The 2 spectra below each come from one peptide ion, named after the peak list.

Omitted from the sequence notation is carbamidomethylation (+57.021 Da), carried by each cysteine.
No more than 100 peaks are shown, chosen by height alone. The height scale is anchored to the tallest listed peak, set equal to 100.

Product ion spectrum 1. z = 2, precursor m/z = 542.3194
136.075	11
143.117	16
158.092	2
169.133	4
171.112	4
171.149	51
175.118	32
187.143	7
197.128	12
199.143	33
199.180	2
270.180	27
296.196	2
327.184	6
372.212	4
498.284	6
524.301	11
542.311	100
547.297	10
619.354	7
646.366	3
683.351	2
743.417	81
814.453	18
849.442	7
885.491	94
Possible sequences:
1. VVAAPVVWSR | 99%
Assignments: 143.117 -> internal VA-CO, 158.092 -> y1-NH3, 169.133 -> internal PV-CO, 171.112 -> internal VA, 171.149 -> a2, 175.118 -> y1, 197.128 -> internal PV, 199.143 -> b2, 270.180 -> b3, 296.196 -> internal PVV, 372.212 -> y6²⁺, 547.297 -> y4, 646.366 -> y5, 743.417 -> y6, 814.453 -> y7, 885.491 -> y8

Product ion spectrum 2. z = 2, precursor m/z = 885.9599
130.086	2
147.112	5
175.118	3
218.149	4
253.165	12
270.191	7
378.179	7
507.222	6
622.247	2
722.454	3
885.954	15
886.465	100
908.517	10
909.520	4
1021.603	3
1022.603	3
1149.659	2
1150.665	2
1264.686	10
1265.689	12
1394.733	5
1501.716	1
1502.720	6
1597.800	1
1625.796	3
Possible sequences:
1. LRPEILGEIQDECAK | 99%
Assignments: 130.086 -> y1-NH3, 147.112 -> y1, 218.149 -> y2, 253.165 -> b2-NH3, 270.191 -> b2, 378.179 -> y3, 507.222 -> y4, 622.247 -> y5, 722.454 -> b6, 885.954 -> precursor²⁺, 908.517 -> b8, 909.520 -> b8 M+1, 1021.603 -> b9, 1022.603 -> b9 M+1, 1149.659 -> b10, 1150.665 -> b10 M+1, 1264.686 -> b11, 1265.689 -> b11 M+1, 1501.716 -> y13

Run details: Digestion: trypsin. Analysis was carried out on Q Exactive HF.